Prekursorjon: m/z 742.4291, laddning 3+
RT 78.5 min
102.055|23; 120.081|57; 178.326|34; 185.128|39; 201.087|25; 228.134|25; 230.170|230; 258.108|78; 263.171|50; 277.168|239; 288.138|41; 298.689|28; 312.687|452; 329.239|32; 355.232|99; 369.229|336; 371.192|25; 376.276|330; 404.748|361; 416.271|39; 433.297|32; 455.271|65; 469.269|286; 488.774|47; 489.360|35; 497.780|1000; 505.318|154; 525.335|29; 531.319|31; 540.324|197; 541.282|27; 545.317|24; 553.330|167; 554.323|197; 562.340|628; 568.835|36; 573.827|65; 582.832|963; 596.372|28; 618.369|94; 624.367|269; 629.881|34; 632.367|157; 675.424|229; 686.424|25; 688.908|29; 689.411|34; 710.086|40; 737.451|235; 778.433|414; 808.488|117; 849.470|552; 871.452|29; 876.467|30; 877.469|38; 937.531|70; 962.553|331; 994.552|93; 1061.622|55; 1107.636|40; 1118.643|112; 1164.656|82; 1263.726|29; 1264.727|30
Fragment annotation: 102.06 is Imm-E | 185.13 is int AL | 201.09 is int AE | 228.13 is int GLG | 230.17 is intact tag | 258.11 is int AEG | 277.17 is b3++ | 288.14 is int IAC | 312.69 is b4++ | 329.24 is b1 | 369.23 is b5++ | 371.19 is int LAEG | 376.28 is y1 | 404.75 is b6++ | 416.27 is b2 | 469.27 is b7++ | 488.77 is b8-H2O++ | 497.78 is b8++ | 505.32 is y2 | 525.34 is a3 | 531.32 is y8++ | 545.32 is y3-NH3 | 553.33 is b3 | 554.32 is b9++ | 562.34 is y3 | 573.83 is b10-H2O++ | 582.83 is b10++ | 596.37 is a4 | 624.37 is b4 | 632.37 is b11++ | 675.42 is y4 | 688.91 is b12++ | 689.41 is b12++ isotope | 737.45 is b5 | 778.43 is y5 | 808.49 is b6 | 849.47 is y6 | 937.53 is b7 | 962.55 is y7 | 994.55 is b8 | 1061.62 is y8 | 1107.64 is b9 | 1118.64 is y9 | 1164.66 is b10 | 1263.73 is b11 | 1264.73 is b11 isotope
Best match: [TMT6plex]-VSHALAEGLGVIACIGEK[TMT6plex]
ID confidence: firm
Runners-up: -
Modified residues: a TMT 6/10/11-plex tag on the N-terminus and a TMT 6/10/11-plex tag on K18 | Elemental formula: C93[13C]8H171N23[15N]2O28S | Calculated monoisotopic mass: 2224.2655 Da | Precursor mass error: -0.0 ppm | Backbone bonds with an ion: 17 of 17 | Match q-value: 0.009 | Protein match: Triosephosphate isomerase (Tpi1, P17751) | Protein positions: 114-131 | Neutral mass: 2224.265 Da | Residues the ladder does not order: none

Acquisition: The sample was obtained from Mus musculus. Sample conditions: strain: C57BL/6J; material: quadriceps muscle; extract: TiO2 phosphopeptide enrichment (acetyl-lysine flow-through); sex: male; mixed groups: young, aged, aged + Corylin, pooled reference. Proteolytic enzyme: trypsin. MS/MS acquired on Orbitrap Fusion Lumos.